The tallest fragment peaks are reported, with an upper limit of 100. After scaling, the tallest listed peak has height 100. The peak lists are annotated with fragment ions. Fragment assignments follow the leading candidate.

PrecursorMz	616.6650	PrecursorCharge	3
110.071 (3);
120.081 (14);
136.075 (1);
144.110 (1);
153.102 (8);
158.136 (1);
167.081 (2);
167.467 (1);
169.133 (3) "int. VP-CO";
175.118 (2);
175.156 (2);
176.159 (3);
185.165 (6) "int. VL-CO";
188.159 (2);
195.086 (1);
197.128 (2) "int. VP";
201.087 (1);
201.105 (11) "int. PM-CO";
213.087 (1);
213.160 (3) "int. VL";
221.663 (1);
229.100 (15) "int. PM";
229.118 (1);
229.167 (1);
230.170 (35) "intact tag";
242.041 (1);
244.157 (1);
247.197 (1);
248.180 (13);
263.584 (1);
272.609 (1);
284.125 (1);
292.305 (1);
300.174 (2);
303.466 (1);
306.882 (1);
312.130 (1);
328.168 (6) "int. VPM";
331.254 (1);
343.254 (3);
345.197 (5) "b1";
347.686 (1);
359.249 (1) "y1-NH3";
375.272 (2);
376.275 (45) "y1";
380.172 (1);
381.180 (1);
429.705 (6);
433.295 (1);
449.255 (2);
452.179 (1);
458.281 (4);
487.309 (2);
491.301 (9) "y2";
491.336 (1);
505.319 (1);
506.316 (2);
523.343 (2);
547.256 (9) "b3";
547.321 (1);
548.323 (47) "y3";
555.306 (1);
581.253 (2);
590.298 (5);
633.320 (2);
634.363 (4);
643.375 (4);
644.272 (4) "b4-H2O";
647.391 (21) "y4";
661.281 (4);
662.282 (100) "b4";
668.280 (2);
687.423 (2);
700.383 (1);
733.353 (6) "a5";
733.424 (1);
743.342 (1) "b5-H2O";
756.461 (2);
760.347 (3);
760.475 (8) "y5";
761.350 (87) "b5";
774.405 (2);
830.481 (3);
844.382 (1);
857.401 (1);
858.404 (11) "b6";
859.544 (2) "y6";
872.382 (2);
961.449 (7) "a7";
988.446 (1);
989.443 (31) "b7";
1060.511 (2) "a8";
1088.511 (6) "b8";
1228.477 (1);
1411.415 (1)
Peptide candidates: {"(tmt)-DSDDVPMVLVGN(deam)K(tmt)": 0.99}
Modifications: a TMT 6/10/11-plex tag on the N-terminus, deamidation on N12 and a TMT 6/10/11-plex tag on K13
Formula: C74[13C]8H136N16[15N]2O27S
Precursor error: -1.1 ppm
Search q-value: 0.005
Precursor neutral mass: 1846.973 Da
Residues whose order the peaks leave open: S2-D3

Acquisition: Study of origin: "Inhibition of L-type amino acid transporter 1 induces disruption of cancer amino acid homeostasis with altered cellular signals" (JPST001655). Derived from Homo sapiens. Tryptic phosphopeptides enriched by Fe(III)-IMAC, TMT 10-plex labeled, mixed, high pH C18 fractionated; nano LC-MS/MS on Q Exactive, MS2-based TMT quantitation. Enzymatic digestion was performed using trypsin. The data come from Q Exactive.